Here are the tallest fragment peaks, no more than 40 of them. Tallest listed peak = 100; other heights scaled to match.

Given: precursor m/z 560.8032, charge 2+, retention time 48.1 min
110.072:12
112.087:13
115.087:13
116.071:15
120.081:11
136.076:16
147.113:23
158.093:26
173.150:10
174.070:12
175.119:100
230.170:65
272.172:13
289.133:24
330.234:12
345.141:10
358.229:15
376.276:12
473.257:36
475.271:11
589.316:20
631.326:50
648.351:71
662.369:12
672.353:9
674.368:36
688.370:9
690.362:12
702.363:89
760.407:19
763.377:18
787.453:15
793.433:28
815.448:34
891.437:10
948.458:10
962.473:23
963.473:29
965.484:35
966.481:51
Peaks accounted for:
175.119: y1+ +R
648.351: y6+
763.377: y7+ +D
358.229: b1+ +(tmt)-Q
473.257: b2+ +D
631.326: b4+ +TG
702.363: b5+ +A
815.448: b6+ +L
158.093: y1-NH3+
289.133: y2-NH3+
330.234: a1+
674.368: a5+
787.453: a6+
345.141: internal DTGA
112.087: imm R-NH3
230.170: tag ion
Sequence: (tmt)-QDTGALMR
Confidence: 0.99
PTMs: a TMT 6/10/11-plex tag on the N-terminus
Theoretical neutral mass: 1119.5909 Da
Cleavages seen: 6 of 7
Stretches of unproven order: T3-G4

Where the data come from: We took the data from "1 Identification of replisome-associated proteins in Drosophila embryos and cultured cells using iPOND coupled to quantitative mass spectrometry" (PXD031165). The sample derives from Drosophila melanogaster. Recorded for this sample: extract: iPOND streptavidin pull-down of EdU-labelled nascent chromatin; multiplexed conditions: EdU pulse and thymidine chase replicates. Peptides were produced with trypsin as the protease. Fragmented by HCD.